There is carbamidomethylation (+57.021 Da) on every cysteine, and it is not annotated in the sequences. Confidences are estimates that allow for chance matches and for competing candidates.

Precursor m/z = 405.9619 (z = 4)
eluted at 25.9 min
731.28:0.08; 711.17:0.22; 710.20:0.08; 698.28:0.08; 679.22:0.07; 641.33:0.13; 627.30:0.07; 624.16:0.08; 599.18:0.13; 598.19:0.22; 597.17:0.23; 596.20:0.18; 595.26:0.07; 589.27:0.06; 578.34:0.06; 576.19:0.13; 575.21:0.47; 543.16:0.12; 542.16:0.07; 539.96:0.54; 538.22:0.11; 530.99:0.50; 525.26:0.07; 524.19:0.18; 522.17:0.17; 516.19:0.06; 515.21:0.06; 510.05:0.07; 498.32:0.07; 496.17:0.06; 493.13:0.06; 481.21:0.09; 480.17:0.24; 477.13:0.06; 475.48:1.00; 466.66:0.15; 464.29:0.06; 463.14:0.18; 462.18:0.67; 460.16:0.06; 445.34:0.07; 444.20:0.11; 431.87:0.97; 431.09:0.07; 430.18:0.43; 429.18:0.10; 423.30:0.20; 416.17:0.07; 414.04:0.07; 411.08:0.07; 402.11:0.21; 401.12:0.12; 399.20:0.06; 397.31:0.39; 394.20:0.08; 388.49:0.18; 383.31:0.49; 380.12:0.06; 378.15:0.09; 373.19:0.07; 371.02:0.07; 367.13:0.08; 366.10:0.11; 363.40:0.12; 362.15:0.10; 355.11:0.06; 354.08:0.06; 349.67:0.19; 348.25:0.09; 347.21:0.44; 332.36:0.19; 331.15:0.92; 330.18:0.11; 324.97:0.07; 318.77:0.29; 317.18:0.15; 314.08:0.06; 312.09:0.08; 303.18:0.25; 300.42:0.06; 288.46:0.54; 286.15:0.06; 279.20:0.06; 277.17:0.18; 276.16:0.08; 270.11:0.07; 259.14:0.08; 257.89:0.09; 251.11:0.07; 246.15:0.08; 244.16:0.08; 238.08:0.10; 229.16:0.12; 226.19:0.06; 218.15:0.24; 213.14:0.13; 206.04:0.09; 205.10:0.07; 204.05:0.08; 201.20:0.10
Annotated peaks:
312.09	y2 +HR
383.31	y3 +A
480.17	y4 +P
431.87	y7++ +PER
288.46	y7+++
475.48	y8++ +S
539.96	y9++ +E
218.15	b2 +CG
331.15	b3 +I
430.18	b4 +V
543.16	b5 +L
462.18	y4-H2O
303.18	a3
431.09	b4 iso1
463.14	y4-H2O iso1
481.21	y4 iso1
Assignment: CGIVLESPERPAHR
How sure: 0.99
Other candidates: none close
Modifications: only the fixed ones
Elemental formula: C68H113N23O21S
Calculated mass: 1619.8202 Da
Matched intensity: 41%
Backbone bonds with an ion: 9 of 13
Protein: Uncharacterized oxidoreductase YcsN (ycsN, P42972)
Location: 82-95
Neutral mass: 1619.818 Da
Order not shown by the fragments: C1-G2, P8-R10, H13-R14

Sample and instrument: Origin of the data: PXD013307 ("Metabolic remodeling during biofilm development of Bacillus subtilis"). Sample: Bacillus subtilis subsp. subtilis NCIB 3610 = ATCC 6051 = DSM 10. Conditions of this sample: strain: NCIB 3610; material: pellicle biofilm cells; time: 28 h. Protein digestion was performed with trypsin. Which fragmentation method? HCD. Fragments were measured at unit resolution, so match them within 0.5 m/z.